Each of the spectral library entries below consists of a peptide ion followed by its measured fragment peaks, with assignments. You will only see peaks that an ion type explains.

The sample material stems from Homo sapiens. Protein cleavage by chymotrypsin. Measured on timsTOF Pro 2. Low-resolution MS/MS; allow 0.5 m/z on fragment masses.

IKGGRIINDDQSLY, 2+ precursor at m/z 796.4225
peak_mz 295.20; relInt 20; ion y2
peak_mz 510.27; relInt 12; ion y4
peak_mz 512.36; relInt 9; ion b5
peak_mz 605.86; relInt 39; ion b11(2+)
peak_mz 649.36; relInt 75; ion b12(2+)
peak_mz 705.90; relInt 100; ion b13(2+)
peak_mz 738.51; relInt 24; ion b7
peak_mz 739.89; relInt 8; ion y13(2+)
peak_mz 787.43; relInt 17; ion precursor-H2O(2+)
peak_mz 852.54; relInt 8; ion b8
peak_mz 854.35; relInt 12; ion y7
peak_mz 967.56; relInt 15; ion b9 or y8
Match confidence: 99%

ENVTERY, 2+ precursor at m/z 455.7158
peak_mz 226.12; relInt 5; ion b2-H2O
peak_mz 325.18; relInt 2; ion b3-H2O
peak_mz 338.21; relInt 9; ion y2
peak_mz 391.19; relInt 4; ion y6(2+)
peak_mz 446.78; relInt 2; ion precursor-H2O(2+)
peak_mz 449.24; relInt 4; ion y3-H2O
peak_mz 467.25; relInt 39; ion y3
peak_mz 550.29; relInt 9; ion y4-H2O
peak_mz 568.30; relInt 100; ion y4
peak_mz 569.30; relInt 33; ion y4 iso1
peak_mz 573.36; relInt 3; ion b5
peak_mz 667.36; relInt 46; ion y5
peak_mz 668.36; relInt 14; ion y5 iso1
peak_mz 764.37; relInt 9; ion y6-NH3
peak_mz 781.39; relInt 18; ion y6
peak_mz 782.39; relInt 5; ion y6 iso1
Match confidence: 99%